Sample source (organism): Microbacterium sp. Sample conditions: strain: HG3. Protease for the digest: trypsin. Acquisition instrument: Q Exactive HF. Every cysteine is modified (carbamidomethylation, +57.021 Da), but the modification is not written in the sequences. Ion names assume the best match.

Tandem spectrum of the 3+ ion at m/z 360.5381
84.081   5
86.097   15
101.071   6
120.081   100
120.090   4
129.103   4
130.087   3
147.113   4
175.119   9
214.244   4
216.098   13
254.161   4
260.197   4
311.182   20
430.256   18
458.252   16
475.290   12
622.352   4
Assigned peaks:
y1: 147.113
y2: 260.197
y4: 475.290
y5: 622.352
b2: 254.161
b3: 311.182
b4: 458.252
y1-H2O: 129.103
y1-NH3: 130.087
a4: 430.256
int SQ: 216.098
K-NH3 immonium: 84.081
L/I immonium: 86.097
Q immonium: 101.071
F immonium: 120.081
Best hit: RPGFFSQIK, 98%
Modified residues: none
Molecular formula: C51H78N14O12
Error: +0.1 ppm
Explained intensity: 93%
Observed mass: 1078.592 Da